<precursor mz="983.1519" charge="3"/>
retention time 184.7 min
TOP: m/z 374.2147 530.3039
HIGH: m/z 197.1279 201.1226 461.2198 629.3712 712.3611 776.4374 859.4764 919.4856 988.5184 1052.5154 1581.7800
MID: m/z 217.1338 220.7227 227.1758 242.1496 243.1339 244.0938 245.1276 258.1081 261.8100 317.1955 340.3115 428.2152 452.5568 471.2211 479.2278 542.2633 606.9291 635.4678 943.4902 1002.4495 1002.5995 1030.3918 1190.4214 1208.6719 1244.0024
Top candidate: AVAGEANVPFFSISGSDFVEM[+15.9949]FVGVGAAR
Confidence: strong
Modifications: oxidation on M21; Formula: C133H199N33O41S; Theoretical neutral mass: 2946.4222 Da; Mass error: +4.0 ppm; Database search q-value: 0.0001
What each peak is: 317.1955 y3 | 374.2147 y4 | 530.3039 y6 | 629.3712 y7 | 776.4374 y8 | 1052.5154 y10 | 242.1496 b3 | 428.2152 b5 | 712.3611 b8 | 859.4764 y9-CH4SO | 988.5184 y10-CH4SO | 258.1081 internal-AGE | 479.2278 internal-PFFS

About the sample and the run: The origin of the sample is Chlorobaculum tepidum TLS. Sample conditions: material: whole cell lysate; time: 20 hours post incubation. The digesting enzyme was trypsin. The spectra were recorded with HCD fragmentation.